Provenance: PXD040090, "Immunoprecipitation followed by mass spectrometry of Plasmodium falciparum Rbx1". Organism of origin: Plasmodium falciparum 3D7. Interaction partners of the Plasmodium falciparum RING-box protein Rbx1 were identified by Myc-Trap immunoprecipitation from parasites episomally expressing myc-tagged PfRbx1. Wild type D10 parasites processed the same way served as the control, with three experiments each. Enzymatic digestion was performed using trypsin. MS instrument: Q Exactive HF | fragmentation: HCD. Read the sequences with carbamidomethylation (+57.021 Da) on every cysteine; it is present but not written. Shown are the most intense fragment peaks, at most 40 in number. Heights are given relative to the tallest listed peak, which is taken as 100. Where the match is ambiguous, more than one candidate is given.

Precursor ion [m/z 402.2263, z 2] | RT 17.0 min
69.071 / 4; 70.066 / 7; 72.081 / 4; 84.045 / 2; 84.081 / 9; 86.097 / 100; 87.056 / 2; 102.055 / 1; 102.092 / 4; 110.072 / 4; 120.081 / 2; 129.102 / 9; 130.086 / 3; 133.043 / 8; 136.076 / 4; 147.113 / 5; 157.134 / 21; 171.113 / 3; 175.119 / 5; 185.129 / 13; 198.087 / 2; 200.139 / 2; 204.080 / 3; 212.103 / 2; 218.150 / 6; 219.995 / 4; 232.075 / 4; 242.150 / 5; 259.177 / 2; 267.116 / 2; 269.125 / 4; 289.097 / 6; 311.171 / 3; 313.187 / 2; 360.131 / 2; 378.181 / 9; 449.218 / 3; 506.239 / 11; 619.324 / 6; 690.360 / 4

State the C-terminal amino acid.
The residue is lysine (K).

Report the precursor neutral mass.
802.438 Da, where the mass equals 2 times (m/z − 1.00728).

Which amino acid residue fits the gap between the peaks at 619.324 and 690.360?
Here the gap is 71.036, a match for alanine (A) with its residue mass of 71.037.

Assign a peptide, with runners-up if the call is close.
IALGACAK [0.99]

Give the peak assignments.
[(84.08, "imm(K-NH3)"), (86.10, "imm(L/I)"), (129.10, "y1-H2O"), (130.09, "y1-NH3"), (133.04, "imm(C(cam))"), (147.11, "y1"), (157.13, "a2"), (171.11, "internal-LG"), (185.13, "b2"), (200.14, "y2-H2O"), (204.08, "internal-AC-CO"), (218.15, "y2"), (232.08, "internal-AC"), (242.15, "internal-ALG"), (289.10, "internal-GAC"), (313.19, "internal-ALGA"), (360.13, "internal-GACA"), (378.18, "y3"), (449.22, "y4"), (506.24, "y5"), (619.32, "y6"), (690.36, "y7")]

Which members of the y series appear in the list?
y1, y2, y3, y4, y5, y6 and y7.

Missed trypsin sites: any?
Zero missed sites.

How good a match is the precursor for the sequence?
Calc. m/z 402.2258, error +1.2 ppm.